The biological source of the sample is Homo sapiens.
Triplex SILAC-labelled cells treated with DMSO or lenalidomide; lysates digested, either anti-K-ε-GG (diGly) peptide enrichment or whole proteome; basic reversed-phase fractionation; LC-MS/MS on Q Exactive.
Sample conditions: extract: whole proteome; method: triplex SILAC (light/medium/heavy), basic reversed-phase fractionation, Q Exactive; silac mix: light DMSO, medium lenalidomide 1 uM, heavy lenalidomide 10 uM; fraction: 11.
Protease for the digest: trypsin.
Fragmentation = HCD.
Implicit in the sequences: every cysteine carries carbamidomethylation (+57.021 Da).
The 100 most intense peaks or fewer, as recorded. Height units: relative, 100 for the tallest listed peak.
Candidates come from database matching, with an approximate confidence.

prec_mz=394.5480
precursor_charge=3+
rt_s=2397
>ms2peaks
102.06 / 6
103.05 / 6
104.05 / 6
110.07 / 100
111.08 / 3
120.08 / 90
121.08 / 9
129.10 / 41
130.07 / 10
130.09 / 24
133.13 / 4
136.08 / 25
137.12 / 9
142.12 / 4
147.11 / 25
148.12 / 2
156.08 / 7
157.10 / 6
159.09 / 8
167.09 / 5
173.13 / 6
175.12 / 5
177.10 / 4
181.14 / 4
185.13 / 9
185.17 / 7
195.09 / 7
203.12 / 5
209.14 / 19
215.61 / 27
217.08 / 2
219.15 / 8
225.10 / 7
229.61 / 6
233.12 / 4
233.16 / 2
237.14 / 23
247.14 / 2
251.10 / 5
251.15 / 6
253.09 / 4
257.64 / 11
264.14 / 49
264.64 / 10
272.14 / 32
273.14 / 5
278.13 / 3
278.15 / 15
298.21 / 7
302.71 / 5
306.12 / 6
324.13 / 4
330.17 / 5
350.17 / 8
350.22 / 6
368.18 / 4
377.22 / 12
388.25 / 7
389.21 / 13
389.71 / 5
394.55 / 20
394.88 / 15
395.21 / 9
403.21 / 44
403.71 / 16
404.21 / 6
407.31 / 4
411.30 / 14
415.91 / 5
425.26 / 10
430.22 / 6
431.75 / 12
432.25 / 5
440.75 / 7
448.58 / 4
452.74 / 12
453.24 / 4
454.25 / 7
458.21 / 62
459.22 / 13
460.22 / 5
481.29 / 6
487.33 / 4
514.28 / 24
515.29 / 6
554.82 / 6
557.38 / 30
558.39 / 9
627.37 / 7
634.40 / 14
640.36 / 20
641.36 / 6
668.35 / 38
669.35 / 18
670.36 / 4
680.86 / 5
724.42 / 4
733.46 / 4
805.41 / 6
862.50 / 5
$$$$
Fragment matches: 147.11 y1 +K | 278.15 y2 +M | 377.22 y3 +V | 514.28 y4 +H | 257.64 y4++ | 627.37 y5 +L | 724.42 y6 +P | 272.14 b2 +RD | 458.21 b3 +W | 229.61 b3++ | 668.35 b5 +PL | 805.41 b6 +H | 403.21 b6++ | 452.74 b7++ +V | 129.10 y1-H2O | 130.09 y1-NH3 | 430.22 a3 | 640.36 a5 | 394.55 p+++ | 350.22 int. LHV | 368.18 int. HVM | 104.05 imm(M) | 110.07 imm(H) | 159.09 imm(W) | 111.08 imm(H) isotope | 148.12 y1 isotope | 273.14 b2 isotope | 394.88 p+++ isotope | 395.21 p+++ 2nd isotope | 403.71 b6++ isotope | 404.21 b6++ 2nd isotope | 453.24 b7++ isotope | 459.22 b3 isotope | 460.22 b3 2nd isotope | 515.29 y4 isotope | 641.36 a5 isotope | 669.35 b5 isotope | 670.36 b5 2nd isotope
First choice: RDWPLHVMK (99%)
Chemical formula: C54H84N16O12S | Calculated monoisotopic mass: 1180.6175 Da | Backbone bonds with an ion: 7 of 8 | Protein: Serine/threonine-protein kinase SMG1 (SMG1, Q96Q15) | Protein positions: 2273-2281 | Protein's organism: Homo sapiens | Measured neutral mass: 1180.622 Da | Order not fixed by the main ion series: R1-D2